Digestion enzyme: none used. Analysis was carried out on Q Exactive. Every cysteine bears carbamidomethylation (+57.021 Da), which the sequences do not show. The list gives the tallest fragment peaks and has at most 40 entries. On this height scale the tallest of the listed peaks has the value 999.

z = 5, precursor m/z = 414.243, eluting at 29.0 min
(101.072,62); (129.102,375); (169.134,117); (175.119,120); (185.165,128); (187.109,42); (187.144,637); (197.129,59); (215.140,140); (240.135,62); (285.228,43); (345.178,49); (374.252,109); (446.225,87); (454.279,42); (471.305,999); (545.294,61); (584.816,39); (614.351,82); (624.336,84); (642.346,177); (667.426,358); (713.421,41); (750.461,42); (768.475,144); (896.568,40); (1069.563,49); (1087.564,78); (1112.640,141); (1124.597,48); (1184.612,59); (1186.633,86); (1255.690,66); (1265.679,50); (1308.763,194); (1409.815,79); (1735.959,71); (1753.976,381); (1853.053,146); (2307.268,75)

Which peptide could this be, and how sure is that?
TLVSEKTPVSEKTPVPAKR
Confidence: 99%
Competing matches: none in contention

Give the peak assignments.
175.12 = y1, 187.11 = internal VS, 187.14 = a2, 197.13 = b2-H2O, 215.14 = b2, 345.18 = internal SEK, 374.25 = y3, 446.23 = internal SEKT, 454.28 = y4-NH3, 471.31 = y4, 642.35 = internal PVSEKT, 667.43 = y6, 750.46 = y7-H2O, 768.48 = y7, 896.57 = y8, 1112.64 = y10, 1308.76 = y12, 1409.82 = y13, 1735.96 = y16-H2O, 1753.98 = y16, 1853.05 = y17

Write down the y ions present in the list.
y1, y3, y4, y6, y7, y8, y10, y12, y13, y16 and y17.

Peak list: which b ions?
b2.